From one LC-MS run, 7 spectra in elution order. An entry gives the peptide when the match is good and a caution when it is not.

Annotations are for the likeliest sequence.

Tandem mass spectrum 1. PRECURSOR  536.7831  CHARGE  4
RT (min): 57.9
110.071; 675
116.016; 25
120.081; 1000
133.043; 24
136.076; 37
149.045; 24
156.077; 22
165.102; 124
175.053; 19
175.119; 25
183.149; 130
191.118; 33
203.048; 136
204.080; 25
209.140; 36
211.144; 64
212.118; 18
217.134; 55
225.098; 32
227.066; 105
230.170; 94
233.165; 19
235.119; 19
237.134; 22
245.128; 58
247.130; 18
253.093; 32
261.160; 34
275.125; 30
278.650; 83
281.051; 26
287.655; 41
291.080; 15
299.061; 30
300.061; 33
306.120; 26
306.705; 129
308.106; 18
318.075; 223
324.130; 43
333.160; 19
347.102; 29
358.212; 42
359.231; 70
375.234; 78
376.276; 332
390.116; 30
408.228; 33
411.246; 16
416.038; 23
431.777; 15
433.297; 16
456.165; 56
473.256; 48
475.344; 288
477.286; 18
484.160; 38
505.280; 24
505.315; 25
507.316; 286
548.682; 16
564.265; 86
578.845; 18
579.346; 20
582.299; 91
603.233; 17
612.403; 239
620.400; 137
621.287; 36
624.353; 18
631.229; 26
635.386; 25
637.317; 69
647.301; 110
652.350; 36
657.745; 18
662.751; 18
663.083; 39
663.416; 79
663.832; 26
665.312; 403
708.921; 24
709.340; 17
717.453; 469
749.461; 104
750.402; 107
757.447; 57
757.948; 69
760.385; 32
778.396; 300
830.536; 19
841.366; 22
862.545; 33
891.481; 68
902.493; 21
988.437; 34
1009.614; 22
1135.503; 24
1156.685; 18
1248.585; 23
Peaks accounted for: 376.276 y1 +K[TMT6plex] | 475.344 y2 +V | 612.403 y3 +H | 306.705 y3^2 | 749.461 y4 +H | 375.234 y4^2 | 862.545 y5 +I | 431.777 y5^2 | 1009.614 y6 +F | 505.315 y6^2 | 1156.685 y7 +F | 578.845 y7^2 | 635.386 y8^2 +L | 708.921 y9^2 +F | 757.447 y10^2 +P | 308.106 b2 +FC[Carbamidomethyl] | 631.229 b5 +ADH | 988.437 b8 +PFL | 1135.503 b9 +F | 603.233 a5 | 324.130 internal-ADH | 347.102 internal-C[Carbamidomethyl]AD | 358.212 internal-PFL | 408.228 internal-FLF | 484.160 internal-C[Carbamidomethyl]ADH | 505.280 internal-PFLF | 652.350 internal-PFLFF | 110.071 H immonium | 120.081 F immonium | 133.043 C(cam) immonium | 230.170 whole tag | 579.346 y7^2 13C | 757.948 y10^2 13C
Best hit: FC[Carbamidomethyl]ADHPFLFFIHHVK[TMT6plex]
ID confidence: very high, 99%
Also possible: -
Mass error: +0.2 ppm
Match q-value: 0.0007

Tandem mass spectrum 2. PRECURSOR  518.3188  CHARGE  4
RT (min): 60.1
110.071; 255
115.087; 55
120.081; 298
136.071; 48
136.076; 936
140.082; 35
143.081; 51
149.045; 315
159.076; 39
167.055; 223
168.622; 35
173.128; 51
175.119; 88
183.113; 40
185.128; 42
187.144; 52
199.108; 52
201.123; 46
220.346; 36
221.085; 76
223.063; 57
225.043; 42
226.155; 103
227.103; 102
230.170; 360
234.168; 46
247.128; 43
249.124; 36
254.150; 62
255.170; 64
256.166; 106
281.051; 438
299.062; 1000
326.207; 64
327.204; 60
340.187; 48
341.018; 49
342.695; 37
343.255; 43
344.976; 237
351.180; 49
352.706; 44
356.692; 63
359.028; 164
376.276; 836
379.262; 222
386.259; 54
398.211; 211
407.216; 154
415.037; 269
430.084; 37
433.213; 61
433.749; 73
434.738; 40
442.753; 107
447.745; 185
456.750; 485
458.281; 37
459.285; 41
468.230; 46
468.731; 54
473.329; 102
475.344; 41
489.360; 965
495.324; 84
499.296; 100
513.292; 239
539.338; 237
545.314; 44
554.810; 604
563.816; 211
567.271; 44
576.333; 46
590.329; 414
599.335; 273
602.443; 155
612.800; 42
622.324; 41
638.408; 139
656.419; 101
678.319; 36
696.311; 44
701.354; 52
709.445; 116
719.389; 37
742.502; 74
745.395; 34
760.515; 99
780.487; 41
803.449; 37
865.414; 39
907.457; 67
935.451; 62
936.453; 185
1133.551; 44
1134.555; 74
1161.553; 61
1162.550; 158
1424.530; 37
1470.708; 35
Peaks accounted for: 376.276 y1 +K[TMT6plex] | 489.360 y2 +L | 602.443 y3 +I | 760.515 y5 +GT | 495.324 b2 +[TMT6plex]-KH | 356.692 b4^2 +GC[Carbamidomethyl] | 407.216 b5^2 +T | 456.750 b6^2 +V | 513.292 b7^2 +L | 563.816 b8^2 +T | 599.335 b9^2 +A | 742.502 y5-H2O | 398.211 b5-H2O^2 | 447.745 b6-H2O^2 | 554.810 b8-H2O^2 | 590.329 b9-H2O^2 | 110.071 H immonium | 230.170 whole tag
Best hit: [TMT6plex]-KHGC[Carbamidomethyl]TVLTALGTILK[TMT6plex]
ID confidence: moderate, 70%
Also possible: K[TMT6plex]HGC[Carbamidomethyl]TVLTALGTILK[TMT6plex] (very low, 25%)
Taxon: Mus musculus

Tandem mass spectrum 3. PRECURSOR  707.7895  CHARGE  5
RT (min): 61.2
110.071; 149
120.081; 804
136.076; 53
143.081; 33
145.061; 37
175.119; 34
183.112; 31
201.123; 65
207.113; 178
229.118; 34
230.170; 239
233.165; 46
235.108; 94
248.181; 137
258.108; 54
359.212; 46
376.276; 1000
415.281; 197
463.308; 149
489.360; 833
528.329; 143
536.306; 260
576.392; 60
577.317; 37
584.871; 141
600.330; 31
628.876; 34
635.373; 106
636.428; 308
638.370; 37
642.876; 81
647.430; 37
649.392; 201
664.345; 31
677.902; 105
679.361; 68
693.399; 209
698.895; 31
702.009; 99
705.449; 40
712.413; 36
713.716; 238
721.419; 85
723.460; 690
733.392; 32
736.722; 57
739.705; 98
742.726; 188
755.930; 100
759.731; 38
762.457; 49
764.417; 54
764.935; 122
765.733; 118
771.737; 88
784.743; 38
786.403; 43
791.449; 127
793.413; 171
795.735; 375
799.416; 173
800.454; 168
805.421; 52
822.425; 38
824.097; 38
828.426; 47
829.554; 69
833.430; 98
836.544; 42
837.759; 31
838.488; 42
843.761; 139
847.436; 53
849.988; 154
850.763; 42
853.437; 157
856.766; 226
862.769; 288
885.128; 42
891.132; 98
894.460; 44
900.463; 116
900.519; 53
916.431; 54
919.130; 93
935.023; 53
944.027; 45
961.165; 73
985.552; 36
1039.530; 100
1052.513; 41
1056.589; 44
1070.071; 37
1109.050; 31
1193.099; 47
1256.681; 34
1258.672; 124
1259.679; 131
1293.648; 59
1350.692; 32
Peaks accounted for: 376.276 y1 +K[TMT6plex] | 489.360 y2 +I | 636.428 y3 +F | 723.460 y4 +S | 836.544 y5 +I | 698.895 y11^2 | 829.554 b3 +[TMT6plex]-K[TMT6plex]IE | 415.281 b3^2 | 528.329 b5^2 +PE | 584.871 b6^2 +L | 649.392 b7^2 +E | 677.902 b8^2 +G | 721.419 b9^2 +S | 764.935 b10^2 +S | 800.454 b11^2 +A | 849.988 b12^2 +V | 900.519 b13^2 +T | 944.027 b14^2 +S | 1070.071 b16^2 +HD | 713.716 b16^3 | 742.726 b17^3 +S | 771.737 b18^3 +S | 805.421 b19^3 +T | 843.761 b20^3 +N[Deamidated] | 1293.648 b21^2 +G | 862.769 b21^3 | 900.463 b22^3 +L | 705.449 y4-H2O | 712.413 b9-H2O^2 | 755.930 b10-H2O^2 | 791.449 b11-H2O^2 | 935.023 b14-H2O^2 | 145.061 internal-GS | 183.112 internal-VT-H2O | 201.123 internal-VT | 207.113 internal-SF-CO | 235.108 internal-SF | 110.071 H immonium | 120.081 F immonium | 230.170 whole tag
Best hit: [TMT6plex]-K[TMT6plex]IEPELEGSSAVTSHDSSTN[Deamidated]GLISFIK[TMT6plex]
ID confidence: high, 85%
Also possible: -
Mass error: +1.1 ppm
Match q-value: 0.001
Taxon: Mus musculus

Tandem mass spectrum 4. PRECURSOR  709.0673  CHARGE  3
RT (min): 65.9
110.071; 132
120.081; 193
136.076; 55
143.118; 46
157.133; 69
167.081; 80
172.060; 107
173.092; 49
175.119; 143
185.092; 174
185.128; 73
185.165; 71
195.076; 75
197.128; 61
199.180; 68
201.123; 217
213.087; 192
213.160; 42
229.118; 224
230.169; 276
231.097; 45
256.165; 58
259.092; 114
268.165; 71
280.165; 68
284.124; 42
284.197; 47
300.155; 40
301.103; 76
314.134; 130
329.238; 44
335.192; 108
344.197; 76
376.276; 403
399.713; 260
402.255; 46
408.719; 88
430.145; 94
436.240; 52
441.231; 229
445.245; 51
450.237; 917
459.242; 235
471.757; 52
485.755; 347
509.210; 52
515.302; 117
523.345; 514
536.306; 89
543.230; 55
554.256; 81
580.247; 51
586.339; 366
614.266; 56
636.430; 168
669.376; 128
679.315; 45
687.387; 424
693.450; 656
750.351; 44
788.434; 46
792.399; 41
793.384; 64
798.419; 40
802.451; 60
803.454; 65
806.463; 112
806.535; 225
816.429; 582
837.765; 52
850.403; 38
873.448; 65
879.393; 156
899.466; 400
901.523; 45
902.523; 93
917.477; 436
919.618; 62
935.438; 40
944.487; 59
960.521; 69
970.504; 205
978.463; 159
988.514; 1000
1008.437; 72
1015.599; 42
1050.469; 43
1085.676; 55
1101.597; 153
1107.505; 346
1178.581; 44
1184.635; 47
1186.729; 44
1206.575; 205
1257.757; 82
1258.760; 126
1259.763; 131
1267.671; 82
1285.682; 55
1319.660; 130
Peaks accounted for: 376.276 y1 +K[TMT6plex] | 523.345 y2 +F | 636.430 y3 +L | 693.450 y4 +G | 806.535 y5 +I | 919.618 y6 +L | 229.118 b2 +VE | 300.155 b3 +A | 793.384 b8 | 850.403 b9 +G | 978.463 b10 +Q | 1107.505 b11 +E | 554.256 b11^2 | 1206.575 b12 +V | 1319.660 b13 +L | 1258.760 y9-NH3 | 201.123 a2 | 1178.581 a12 | 284.197 internal-LIG | 110.071 H immonium | 120.081 F immonium | 230.169 whole tag | 1259.763 y9-NH3 13C
Best hit: VEADLAGHGQEVLIGLFK[TMT6plex]
ID confidence: very high, 99%
Also possible: -
Mass error: +0.9 ppm
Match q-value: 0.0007
Taxon: Mus musculus

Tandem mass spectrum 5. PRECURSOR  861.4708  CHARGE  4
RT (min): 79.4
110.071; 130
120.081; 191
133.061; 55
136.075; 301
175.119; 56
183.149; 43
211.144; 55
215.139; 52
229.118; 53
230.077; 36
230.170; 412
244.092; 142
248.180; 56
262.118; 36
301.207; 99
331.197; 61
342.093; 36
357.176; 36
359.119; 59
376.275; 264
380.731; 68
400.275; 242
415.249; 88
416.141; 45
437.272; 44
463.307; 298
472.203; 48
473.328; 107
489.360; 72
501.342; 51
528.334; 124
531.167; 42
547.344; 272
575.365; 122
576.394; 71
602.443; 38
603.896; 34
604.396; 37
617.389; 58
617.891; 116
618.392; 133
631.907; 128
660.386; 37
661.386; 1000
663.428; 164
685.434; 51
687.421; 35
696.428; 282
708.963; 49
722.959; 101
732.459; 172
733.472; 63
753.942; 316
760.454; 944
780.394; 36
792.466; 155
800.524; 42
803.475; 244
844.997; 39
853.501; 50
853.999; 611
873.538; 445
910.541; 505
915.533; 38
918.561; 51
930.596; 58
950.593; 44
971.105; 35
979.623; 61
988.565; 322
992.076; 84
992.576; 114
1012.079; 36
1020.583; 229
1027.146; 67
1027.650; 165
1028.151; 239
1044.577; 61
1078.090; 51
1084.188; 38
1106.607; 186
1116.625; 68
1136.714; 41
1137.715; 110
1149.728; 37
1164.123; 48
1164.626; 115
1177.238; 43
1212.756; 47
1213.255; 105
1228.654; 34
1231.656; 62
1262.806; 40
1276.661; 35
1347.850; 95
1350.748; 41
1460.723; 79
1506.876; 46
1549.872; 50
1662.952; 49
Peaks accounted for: 376.275 y1 +K[TMT6plex] | 463.307 y2 +S | 576.394 y3 +L | 663.428 y4 +S | 792.466 y5 +E | 1149.728 y6 +K[TMT6plex] | 575.365 y6^2 | 1262.806 y7 +L | 631.907 y7^2 | 696.428 y8^2 +E | 1506.876 y9 +D | 753.942 y9^2 | 803.475 y10^2 +V | 853.999 y11^2 +T | 910.541 y12^2 +I | 992.076 y13^2 +Y | 1020.583 y14^2 +G | 1078.090 y15^2 +D | 1106.607 y16^2 +G | 1164.123 y17^2 +N[Deamidated] | 301.207 b1 +[TMT6plex]-A | 400.275 b2 +V | 547.344 b3 +F | 661.386 b4 +N | 760.454 b5 +V | 873.538 b6 +L | 988.565 b7 +D | 1116.625 b8 +Q | 1231.656 b9 +N[Deamidated] | 1460.723 b12 +GDG | 687.421 y8-H2O^2 | 844.997 y11-H2O^2 | 1012.079 y14-NH3^2 | 1276.661 y19-H2O^2 | 732.459 a5 | 215.139 internal-IT | 229.118 internal-LD | 230.077 internal-GDG | 244.092 internal-DQ | 262.118 internal-FN | 357.176 internal-LDQ | 359.119 internal-DQN[Deamidated] | 416.141 internal-DQN[Deamidated]G | 472.203 internal-LDQN[Deamidated] | 120.081 F immonium | 136.075 Y immonium | 230.170 whole tag | 992.576 y13^2 13C | 1164.626 y17^2 13C
Best hit: [TMT6plex]-AVFNVLDQN[Deamidated]GDGYITVDELK[TMT6plex]ESLSK[TMT6plex]
ID confidence: high, 90%
Also possible: -
Mass error: +1.5 ppm
Taxon: Mus musculus

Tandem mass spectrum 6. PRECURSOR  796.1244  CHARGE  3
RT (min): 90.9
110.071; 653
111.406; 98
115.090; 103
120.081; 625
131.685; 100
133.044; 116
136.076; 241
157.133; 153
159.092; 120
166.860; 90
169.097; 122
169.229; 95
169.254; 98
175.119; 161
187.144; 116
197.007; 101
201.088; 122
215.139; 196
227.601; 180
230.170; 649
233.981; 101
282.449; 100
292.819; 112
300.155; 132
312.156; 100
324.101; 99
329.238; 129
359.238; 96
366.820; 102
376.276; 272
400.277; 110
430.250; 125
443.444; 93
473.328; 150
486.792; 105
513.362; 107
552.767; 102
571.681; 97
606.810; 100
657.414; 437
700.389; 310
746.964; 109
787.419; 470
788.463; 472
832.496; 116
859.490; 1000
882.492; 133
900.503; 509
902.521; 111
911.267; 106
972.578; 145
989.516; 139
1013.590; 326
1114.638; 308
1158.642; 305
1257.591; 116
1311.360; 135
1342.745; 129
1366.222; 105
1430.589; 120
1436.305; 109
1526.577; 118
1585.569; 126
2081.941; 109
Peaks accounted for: 175.119 y1 +R | 359.238 y3 +AL | 700.389 y6 +GFH | 787.419 y7 +S | 900.503 y8 +L | 1013.590 y9 +L | 1114.638 y10 +T | 1342.745 y12 +DI | 400.277 b2 +[TMT6plex]-LG | 513.362 b3 +L | 657.414 b5 +SG | 788.463 b6 +M | 859.490 b7 +A | 972.578 b8 +I | 1158.642 b10 +AD | 882.492 y8-H2O | 187.144 internal-IT-CO | 215.139 internal-IT | 300.155 internal-IAD | 110.071 H immonium | 120.081 F immonium | 230.170 whole tag
Best hit: [TMT6plex]-LGLSGMAIADITLLSGFHALR isolated at M+1
ID confidence: very high, 99%
Also possible: -
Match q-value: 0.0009

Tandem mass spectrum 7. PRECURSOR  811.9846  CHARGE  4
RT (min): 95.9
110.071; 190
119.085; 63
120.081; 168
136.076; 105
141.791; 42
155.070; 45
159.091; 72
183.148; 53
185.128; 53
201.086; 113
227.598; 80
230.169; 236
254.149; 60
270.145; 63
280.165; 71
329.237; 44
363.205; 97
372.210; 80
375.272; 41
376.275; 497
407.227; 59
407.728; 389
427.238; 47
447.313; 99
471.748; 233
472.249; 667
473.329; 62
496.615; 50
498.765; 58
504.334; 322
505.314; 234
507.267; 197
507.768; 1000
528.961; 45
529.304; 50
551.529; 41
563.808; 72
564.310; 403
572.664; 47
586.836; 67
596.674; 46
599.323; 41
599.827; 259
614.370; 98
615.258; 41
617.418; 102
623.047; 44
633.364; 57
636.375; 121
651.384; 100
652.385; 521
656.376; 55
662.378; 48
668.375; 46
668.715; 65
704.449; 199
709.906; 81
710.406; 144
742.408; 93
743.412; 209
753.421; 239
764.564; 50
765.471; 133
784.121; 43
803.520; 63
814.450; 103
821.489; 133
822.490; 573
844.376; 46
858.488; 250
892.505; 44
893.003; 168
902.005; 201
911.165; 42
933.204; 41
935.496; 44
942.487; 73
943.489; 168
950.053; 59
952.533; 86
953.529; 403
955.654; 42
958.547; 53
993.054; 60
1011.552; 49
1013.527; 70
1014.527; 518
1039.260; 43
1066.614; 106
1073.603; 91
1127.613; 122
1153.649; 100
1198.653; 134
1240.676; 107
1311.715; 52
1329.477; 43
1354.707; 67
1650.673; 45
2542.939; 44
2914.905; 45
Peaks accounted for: 376.275 y1 +K[TMT6plex] | 447.313 y2 +A | 504.334 y3 +G | 617.418 y4 +L | 704.449 y5 +S | 803.520 y6 +V | 765.471 y14^2 | 586.836 b6^2 | 636.375 b7^2 +V | 709.906 b8^2 +F | 753.421 b9^2 +S | 858.488 b11^2 +PL | 902.005 b12^2 +S | 958.547 b13^2 +I | 893.003 b12-H2O^2 | 993.054 b14-H2O^2 | 120.081 F immonium | 230.169 whole tag
Best hit: [TMT6plex]-N[Deamidated]QDK[TMT6plex]NIVFSPLSISAALALVSLGAK[TMT6plex]
ID confidence: moderate, 70%
Also possible: [TMT6plex]-NQDK[TMT6plex]N[Deamidated]IVFSPLSISAALALVSLGAK[TMT6plex] (very low, 20%); [TMT6plex]-NQ[Deamidated]DK[TMT6plex]NIVFSPLSISAALALVSLGAK[TMT6plex] (very low, 5%)
Taxon: Mus musculus

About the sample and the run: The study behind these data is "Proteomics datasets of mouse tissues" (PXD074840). The sample comes from Mus musculus. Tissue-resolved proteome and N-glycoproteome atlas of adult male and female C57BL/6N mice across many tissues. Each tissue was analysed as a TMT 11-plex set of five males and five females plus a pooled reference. Tissue lysis in RIPA, acetone precipitation, trypsin digestion, TMT11plex labelling, ZIC-HILIC glycopeptide enrichment; Vanquish Neo nanoLC, Orbitrap Exploris 240, DDA stepped HCD. Recorded for this sample: strain: C57BL/6N; sex: male and female mixed in TMT set. Protein digestion was performed with trypsin. Instrument: Orbitrap Exploris 240; fragmentation: HCD.